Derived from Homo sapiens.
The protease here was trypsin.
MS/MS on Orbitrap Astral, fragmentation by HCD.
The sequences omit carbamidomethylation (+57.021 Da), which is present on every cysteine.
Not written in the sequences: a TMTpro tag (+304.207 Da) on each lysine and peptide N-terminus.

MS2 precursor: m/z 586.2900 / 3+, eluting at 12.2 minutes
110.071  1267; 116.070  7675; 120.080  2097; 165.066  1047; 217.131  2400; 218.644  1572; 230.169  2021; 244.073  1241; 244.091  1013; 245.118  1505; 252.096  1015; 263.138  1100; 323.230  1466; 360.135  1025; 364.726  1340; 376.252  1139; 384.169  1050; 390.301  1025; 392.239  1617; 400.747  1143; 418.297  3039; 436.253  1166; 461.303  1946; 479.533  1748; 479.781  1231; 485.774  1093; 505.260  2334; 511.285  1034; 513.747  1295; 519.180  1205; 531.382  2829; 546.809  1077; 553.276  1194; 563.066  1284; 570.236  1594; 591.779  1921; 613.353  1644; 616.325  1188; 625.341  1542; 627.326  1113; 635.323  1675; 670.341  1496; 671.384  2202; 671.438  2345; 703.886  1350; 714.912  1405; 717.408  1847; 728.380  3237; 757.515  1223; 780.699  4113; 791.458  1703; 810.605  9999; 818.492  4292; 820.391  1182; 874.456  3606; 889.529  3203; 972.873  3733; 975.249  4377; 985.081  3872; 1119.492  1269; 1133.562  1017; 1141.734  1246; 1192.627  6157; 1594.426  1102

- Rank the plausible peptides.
  LLGTEASTCCPFP (prob. 99%)

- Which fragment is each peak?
  * 116.070 = y1 +P
* 263.138 = y2 +F
* 418.297 = b1 +L
* 531.382 = b2 +L
* 818.492 = b5 +GTE
* 889.529 = b6 +A
* 671.438 = b4-H2O
* 390.301 = a1
* 120.080 = imm. F

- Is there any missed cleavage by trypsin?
  No site was missed.

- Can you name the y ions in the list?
  y1 and y2.

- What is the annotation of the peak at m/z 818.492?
  Peak m/z 818.492 -> b5: the first 5 residues (LLGTE), charge 1+.